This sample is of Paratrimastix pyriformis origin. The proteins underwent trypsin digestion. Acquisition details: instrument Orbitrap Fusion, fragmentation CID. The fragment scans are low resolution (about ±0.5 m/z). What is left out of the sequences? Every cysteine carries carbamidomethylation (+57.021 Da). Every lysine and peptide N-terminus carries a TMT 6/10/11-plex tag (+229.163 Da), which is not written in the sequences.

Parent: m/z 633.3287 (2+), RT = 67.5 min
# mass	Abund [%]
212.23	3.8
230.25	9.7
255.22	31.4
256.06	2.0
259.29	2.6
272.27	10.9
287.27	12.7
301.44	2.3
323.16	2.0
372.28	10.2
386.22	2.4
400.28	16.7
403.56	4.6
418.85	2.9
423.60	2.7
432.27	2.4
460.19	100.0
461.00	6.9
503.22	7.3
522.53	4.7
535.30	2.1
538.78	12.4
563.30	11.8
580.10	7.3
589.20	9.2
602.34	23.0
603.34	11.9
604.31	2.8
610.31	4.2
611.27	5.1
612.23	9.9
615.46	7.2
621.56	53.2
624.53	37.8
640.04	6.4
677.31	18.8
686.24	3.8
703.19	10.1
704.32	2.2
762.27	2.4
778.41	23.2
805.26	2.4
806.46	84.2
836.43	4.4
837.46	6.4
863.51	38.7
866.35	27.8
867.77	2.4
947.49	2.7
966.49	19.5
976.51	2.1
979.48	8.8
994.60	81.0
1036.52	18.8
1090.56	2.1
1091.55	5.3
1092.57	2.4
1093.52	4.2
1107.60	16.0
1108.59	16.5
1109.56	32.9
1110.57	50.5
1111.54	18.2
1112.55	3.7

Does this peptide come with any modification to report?
No, there is none to report.

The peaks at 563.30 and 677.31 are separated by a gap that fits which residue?
The gap is 114.01, which matches asparagine (N), residue mass 114.04.

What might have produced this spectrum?
GIYNEGMPR
Estimated confidence: firm, 99%

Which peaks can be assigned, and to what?
* 272.27 = y2
* 460.19 = y4
* 589.20 = y5
* 703.19 = y6
* 866.35 = y7
* 979.48 = y8
* 287.27 = b1
* 400.28 = b2
* 563.30 = b3
* 677.31 = b4
* 806.46 = b5
* 863.51 = b6
* 994.60 = b7
* 1091.55 = b8
* 386.22 = y3-NH3
* 686.24 = y6-NH3
* 976.51 = b7-H2O
* 259.29 = a1
* 372.28 = a2
* 535.30 = a3
* 778.41 = a5
* 966.49 = a7
* 624.53 = p-H2O++
* 461.00 = y4 isotope
* 704.32 = y6 isotope
* 1092.57 = b8 isotope

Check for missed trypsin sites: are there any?
None.

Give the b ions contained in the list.
b1, b2, b3, b4, b5, b6, b7 and b8.

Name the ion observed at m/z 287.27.
It is b1 at m/z 287.27: the first residue (G), charge 1+.

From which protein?
DnaJ subfamily A member 2 (PAPYR_431, A0ABQ8UVP4), residues 320 to 328.